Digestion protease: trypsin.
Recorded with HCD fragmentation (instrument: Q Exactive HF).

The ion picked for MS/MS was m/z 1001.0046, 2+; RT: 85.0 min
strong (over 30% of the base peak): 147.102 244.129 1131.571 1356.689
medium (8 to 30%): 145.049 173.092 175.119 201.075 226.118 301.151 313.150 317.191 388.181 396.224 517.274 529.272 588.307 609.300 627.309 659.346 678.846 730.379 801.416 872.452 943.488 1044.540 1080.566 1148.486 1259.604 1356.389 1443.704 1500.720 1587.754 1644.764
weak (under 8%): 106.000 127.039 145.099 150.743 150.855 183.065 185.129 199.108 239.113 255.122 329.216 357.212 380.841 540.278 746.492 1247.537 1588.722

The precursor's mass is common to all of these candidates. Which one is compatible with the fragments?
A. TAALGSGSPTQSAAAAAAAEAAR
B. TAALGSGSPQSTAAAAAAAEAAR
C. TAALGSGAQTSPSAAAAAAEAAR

Candidate B, TAALGSGSPQSTAAAAAAAEAAR. Ion types: b and y; matched: 18 for A, 20 for B and 15 for C.

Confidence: 0.99
What each peak is:
- a2, 145.099
- b2, 173.092
- y1, 175.119
- internal-AL, 185.129
- b3-H2O, 226.118
- b3, 244.129
- internal-SPQ, 313.150
- y3, 317.191
- a4, 329.216
- b4, 357.212
- internal-QSTA, 388.181
- b5-H2O, 396.224
- y5, 517.274
- b7-H2O, 540.278
- y6, 588.307
- b8-H2O, 627.309
- y7, 659.346
- y15^2, 678.846
- y8, 730.379
- y9, 801.416
- y10, 872.452
- y11, 943.488
- y12, 1044.540
- y13, 1131.571
- y15, 1356.689
- y16, 1443.704
- y17, 1500.720
- y18, 1587.754
- y19, 1644.764